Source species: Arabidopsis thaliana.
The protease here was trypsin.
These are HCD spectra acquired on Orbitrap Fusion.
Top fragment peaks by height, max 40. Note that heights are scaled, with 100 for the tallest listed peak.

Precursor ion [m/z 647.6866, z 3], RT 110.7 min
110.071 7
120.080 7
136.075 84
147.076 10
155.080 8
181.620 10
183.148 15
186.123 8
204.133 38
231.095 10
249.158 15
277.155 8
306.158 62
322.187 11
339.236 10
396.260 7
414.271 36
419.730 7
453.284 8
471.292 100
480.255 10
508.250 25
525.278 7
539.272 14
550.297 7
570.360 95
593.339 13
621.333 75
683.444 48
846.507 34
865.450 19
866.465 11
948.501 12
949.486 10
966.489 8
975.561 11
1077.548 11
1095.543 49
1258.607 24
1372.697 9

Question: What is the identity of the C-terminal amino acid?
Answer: That is lysine (K).

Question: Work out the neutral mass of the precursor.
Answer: Applying (m/z − 1.00728) × 3 yields 1940.038 Da.

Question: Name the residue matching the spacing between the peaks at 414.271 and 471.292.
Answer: Between the peaks lies a gap of 57.021, matching glycine (G), for which the residue mass is 57.021.

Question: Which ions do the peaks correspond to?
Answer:
y2 204.133
y4 414.271
y5 471.292
y6 570.360
y7 683.444
y8 846.507
b5 508.250
b6 621.333
b8 865.450
b10 1095.543
b11 1258.607
y2-H2O 186.123
y4-H2O 396.260
b10-H2O++ 539.272
a5 480.255
a6 593.339
int(GP) 155.080
int(TE) 231.095
int(YL-CO) 249.158
int(YL) 277.155
int(LAH) 322.187
immonium H 110.071
immonium F 120.080
immonium Y 136.075

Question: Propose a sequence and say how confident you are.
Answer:
  ADLAHLPFTEYLVGPIGK (very high, 99%)

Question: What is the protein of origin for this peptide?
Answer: Glutathione S-transferase F10 (GSTF10, P42761), residues 164 to 181 (shared; other genes: 1).

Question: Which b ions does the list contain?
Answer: b5, b6, b8, b10 and b11.

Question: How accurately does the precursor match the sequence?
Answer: That is an error of -1.4 ppm, since the calculated m/z is 647.6875.